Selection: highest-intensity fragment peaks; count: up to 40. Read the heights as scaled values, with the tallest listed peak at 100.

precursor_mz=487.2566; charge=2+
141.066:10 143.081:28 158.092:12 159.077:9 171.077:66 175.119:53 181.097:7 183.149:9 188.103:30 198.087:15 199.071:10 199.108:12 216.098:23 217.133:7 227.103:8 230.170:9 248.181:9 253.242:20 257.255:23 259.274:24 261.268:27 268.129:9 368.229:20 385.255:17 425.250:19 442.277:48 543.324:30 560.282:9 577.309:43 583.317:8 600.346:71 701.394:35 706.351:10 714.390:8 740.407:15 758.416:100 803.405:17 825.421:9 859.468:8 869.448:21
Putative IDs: {"NTGTGTGPIR": "confident, 99%"}
Calculated monoisotopic mass: 972.4989 Da; Explained intensity: 59%; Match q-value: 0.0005; Protein's organism: Mytilus galloprovincialis; Precursor neutral mass: 972.499 Da
Marked peaks: 141.066 = internal-TG-H2O | 158.092 = y1-NH3+ | 159.077 = internal-TG | 175.119 = y1+ | 188.103 = a2+ | 198.087 = b2-H2O+ | 199.071 = b2-NH3+ | 216.098 = b2+ | 368.229 = y3-NH3+ | 385.255 = y3+ | 425.250 = y4-NH3+ | 442.277 = y4+ | 543.324 = y5+ | 583.317 = y6-NH3+ | 600.346 = y6+ | 701.394 = y7+ | 740.407 = y8-H2O+ | 758.416 = y8+ | 859.468 = y9+

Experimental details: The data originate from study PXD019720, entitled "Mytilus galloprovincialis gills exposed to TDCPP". The sample was prepared from Mytilus galloprovincialis. Proteolytic enzyme: trypsin. Mass spectrometer: LTQ Orbitrap Elite.